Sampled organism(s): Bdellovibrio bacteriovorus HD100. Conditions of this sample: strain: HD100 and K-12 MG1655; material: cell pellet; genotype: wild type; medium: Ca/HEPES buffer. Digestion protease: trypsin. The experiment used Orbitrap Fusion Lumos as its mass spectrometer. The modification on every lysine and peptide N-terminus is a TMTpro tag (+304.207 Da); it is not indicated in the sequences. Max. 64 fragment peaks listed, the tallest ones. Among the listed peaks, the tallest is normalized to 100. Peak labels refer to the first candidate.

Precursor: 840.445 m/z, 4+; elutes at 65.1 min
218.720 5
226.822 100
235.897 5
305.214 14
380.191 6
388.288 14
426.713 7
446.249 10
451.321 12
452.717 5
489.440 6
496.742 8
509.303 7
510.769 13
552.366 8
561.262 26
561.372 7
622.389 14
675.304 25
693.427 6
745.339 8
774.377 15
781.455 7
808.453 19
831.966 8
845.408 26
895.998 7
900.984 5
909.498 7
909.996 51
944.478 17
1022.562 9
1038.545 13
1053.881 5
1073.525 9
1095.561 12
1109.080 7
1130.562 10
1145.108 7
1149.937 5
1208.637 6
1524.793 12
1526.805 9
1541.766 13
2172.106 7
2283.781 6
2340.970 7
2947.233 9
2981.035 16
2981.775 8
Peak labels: {"561.26": "y5", "675.30": "y6", "774.38": "y7", "845.41": "y8", "944.48": "y9", "509.30": "b2", "622.39": "b3", "693.43": "b4", "808.45": "b5", "909.50": "b6", "1038.55": "b7", "1095.56": "b8", "910.00": "b11++", "1022.56": "b14++", "900.98": "b11-H2O++", "1526.81": "b25-NH3++", "781.46": "internal GYQK", "305.21": "tag ion"}
Peptide: GFIADTEGYQKPAGATAQVAVNPSSDR
Confidence in the match: firm, 99%
Mods: only the fixed ones | Elemental formula: C134[13C]14H234N36[15N]4O48 | Intensity explained: 44% | Backbone bonds with an ion: 14 of 26 | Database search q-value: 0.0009 | Organism: Bdellovibrio bacteriovorus | Stretches of unproven order: G1-F2, Y9-K11, P12-G14, A15-Q18, P23-R27